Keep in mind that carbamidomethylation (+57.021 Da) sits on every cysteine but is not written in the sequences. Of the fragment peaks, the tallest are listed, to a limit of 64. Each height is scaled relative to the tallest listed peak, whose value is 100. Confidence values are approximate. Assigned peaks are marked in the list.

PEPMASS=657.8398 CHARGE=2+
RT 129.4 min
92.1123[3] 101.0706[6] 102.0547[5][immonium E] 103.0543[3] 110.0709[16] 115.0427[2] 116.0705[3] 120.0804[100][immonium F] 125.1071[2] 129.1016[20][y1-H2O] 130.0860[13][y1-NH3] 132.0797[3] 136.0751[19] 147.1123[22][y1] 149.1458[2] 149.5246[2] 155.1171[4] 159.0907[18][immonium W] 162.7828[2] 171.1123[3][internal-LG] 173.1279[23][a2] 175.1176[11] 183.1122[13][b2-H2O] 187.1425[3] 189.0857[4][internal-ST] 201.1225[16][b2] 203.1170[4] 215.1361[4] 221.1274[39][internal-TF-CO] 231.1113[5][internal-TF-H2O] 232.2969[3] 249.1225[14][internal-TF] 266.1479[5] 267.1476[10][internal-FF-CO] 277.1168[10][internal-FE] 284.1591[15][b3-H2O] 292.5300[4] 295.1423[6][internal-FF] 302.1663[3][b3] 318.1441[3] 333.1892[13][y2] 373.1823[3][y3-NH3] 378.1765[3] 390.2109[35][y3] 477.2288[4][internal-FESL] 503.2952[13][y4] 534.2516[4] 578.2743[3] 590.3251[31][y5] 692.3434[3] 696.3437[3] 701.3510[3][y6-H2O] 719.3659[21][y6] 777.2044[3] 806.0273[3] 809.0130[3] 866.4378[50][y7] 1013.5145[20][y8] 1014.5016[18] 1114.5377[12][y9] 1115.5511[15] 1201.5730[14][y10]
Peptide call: LSTFFESLGWK (prob. 99%)
Molecular formula: C64H91N13O17 | Matched intensity: 77% | Bonds covered: 10 of 10 | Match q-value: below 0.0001 | Precursor neutral mass: 1313.665 Da | Order not shown by the fragments: none

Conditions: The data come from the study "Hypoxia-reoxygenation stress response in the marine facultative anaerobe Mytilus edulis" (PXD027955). The sample was prepared from Mytilus edulis. Sample details: material: digestive gland mitochondria; extract: phosphoprotein enrichment; treatment: hypoxia-reoxygenation (10 min anoxia, 15 min reoxygenation). Proteins were proteolysed with trypsin. Spectra were acquired on Q Exactive.